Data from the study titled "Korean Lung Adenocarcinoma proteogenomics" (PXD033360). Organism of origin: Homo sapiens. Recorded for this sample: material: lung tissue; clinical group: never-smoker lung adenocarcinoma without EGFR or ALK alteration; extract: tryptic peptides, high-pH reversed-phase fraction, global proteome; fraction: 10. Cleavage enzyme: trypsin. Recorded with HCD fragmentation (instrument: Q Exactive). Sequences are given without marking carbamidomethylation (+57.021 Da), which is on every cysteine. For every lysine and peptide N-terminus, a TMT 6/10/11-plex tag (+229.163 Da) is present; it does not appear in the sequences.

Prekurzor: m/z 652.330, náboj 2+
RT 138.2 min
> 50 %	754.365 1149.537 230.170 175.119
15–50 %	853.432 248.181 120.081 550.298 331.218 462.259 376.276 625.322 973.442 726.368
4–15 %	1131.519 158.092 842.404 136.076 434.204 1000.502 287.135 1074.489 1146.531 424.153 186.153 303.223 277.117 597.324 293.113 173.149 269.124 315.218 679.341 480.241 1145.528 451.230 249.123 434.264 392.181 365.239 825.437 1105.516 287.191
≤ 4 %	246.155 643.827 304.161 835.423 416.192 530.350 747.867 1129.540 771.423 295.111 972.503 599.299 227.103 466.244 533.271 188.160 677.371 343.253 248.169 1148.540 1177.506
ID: TMYEVFQ(deam)R
Match confidence: secure, 99%
Calculated monoisotopic mass: 1302.6481 Da; Matched intensity: 67%; Bond coverage: 7 of 7; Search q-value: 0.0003; Protein match: Long-chain-fatty-acid--CoA ligase 5 (ACSL5, Q9ULC5); Measured neutral mass: 1302.645 Da
Peak identities: immonium F at 120.081, immonium Y at 136.076, y1-NH3 at 158.092, y1 at 175.119, tag ion at 230.170, int(FQ(deam)-CO) at 249.123, int(FQ(deam)) at 277.117, y2-NH3 at 287.135, int(YE) at 293.113, int(MY) at 295.111, a1 at 303.223, y2 at 304.161, b1 at 331.218, int(YEV) at 392.181, int(MYE) at 424.153, y3-NH3 at 434.204, a2 at 434.264, y3 at 451.230, b2 at 462.259, y4-NH3 at 533.271, y4 at 550.298, a3 at 597.324, b3 at 625.322, y5 at 679.341, a4 at 726.368, b4 at 754.365, a5 at 825.437, b5-H2O at 835.423, y6 at 842.404, b5 at 853.432, a6 at 972.503, y7 at 973.442, b6 at 1000.502, b7 at 1129.540